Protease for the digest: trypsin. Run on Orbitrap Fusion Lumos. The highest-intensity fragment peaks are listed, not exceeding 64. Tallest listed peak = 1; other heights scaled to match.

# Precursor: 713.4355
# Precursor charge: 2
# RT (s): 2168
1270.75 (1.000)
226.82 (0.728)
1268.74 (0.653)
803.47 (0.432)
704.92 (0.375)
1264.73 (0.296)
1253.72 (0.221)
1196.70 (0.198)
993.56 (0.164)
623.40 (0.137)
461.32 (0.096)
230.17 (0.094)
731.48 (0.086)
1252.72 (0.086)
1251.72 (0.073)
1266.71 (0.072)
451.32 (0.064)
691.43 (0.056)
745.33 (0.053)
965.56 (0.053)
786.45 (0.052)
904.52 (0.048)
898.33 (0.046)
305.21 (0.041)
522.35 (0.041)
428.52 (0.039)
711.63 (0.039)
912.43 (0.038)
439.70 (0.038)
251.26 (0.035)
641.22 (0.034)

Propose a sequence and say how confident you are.
1. (+304.21)-RLGGDTAK(+304.21) (good, 95%)

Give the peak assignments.
305.21 is cleaved tag, 451.32 is y1, 461.32 is b1, 522.35 is y2, 623.40 is y3, 704.92 is parent-NH3 2+, 786.45 is b5-NH3, 803.47 is b5, 904.52 is b6, 965.56 is y7

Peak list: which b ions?
b1, b5 and b6.

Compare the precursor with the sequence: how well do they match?
The expected m/z is 713.4371, making the error -2.2 ppm.